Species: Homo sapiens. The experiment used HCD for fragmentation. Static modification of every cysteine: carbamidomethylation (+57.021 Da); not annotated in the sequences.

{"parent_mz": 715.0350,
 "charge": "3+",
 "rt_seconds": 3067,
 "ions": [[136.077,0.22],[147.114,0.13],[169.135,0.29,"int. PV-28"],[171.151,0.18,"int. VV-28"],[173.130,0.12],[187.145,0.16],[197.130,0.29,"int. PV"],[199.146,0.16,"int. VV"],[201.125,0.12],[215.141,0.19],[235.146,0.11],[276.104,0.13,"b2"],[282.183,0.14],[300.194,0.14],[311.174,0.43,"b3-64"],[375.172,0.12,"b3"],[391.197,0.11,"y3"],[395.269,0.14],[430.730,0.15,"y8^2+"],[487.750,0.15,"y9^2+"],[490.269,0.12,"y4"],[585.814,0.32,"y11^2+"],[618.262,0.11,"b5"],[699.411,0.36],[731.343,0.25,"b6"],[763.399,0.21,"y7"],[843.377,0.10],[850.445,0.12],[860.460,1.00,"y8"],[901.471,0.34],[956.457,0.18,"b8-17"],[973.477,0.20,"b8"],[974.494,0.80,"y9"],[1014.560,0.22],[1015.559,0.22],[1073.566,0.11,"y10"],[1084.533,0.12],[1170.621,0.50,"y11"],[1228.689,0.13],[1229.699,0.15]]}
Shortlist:
  M[+15.9949]QVENLELPVNPSSVVSER 0.99
Error: +9.6 ppm; Intensity explained: 64%; Backbone bonds with an ion: 11 of 18; Protein: 5-hydroxytryptamine receptor 2C (HTR2C, P28335)